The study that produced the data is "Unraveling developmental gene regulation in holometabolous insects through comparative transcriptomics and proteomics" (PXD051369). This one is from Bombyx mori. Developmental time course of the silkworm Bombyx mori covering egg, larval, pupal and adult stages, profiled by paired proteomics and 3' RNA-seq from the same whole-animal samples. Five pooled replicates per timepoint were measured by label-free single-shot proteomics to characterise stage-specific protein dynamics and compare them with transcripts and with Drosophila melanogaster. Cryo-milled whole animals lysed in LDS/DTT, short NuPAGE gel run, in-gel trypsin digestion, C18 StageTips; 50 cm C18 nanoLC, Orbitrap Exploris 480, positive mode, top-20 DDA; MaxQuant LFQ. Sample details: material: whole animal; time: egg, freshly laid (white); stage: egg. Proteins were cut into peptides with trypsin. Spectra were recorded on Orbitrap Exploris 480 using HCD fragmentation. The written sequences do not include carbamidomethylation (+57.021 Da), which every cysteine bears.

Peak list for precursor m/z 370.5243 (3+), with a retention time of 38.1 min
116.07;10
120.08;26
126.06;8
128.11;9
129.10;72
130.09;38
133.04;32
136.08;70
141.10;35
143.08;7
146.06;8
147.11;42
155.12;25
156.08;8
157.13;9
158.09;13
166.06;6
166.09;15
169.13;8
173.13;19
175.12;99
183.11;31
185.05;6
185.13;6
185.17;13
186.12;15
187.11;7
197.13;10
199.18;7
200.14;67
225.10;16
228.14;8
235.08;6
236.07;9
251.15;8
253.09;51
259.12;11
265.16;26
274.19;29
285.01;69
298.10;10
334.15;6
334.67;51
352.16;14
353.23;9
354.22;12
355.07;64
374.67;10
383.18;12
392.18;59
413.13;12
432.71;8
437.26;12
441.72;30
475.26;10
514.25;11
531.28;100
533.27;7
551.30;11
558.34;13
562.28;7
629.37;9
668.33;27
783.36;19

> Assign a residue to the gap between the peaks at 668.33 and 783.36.
The interval measures 115.03 and matches aspartate (D), residue mass 115.03.

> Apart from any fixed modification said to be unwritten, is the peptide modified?
None.

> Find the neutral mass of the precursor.
Applying (m/z − 1.00728) × 3 yields 1108.551 Da.

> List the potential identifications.
NLVDHCPVR
Estimated confidence: very strong

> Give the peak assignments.
531.28 y4; 175.12 y1; 200.14 a2; 392.18 y6++; 334.67 y5++; 133.04 imm C(cam); 441.72 y7++; 274.19 y2; 668.33 y5; 783.36 y6; 186.12 y3++; 352.16 internal VDH; 158.09 y1-NH3; 354.22 y3-NH3; 413.13 internal DHC; 383.18 y6-H2O++; 514.25 y4-NH3; 353.23 y3-H2O; 228.14 b2; 432.71 y7-H2O++

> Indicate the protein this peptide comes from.
TROVE domain-containing protein (A0A8R1WIG7), residues 568 to 576.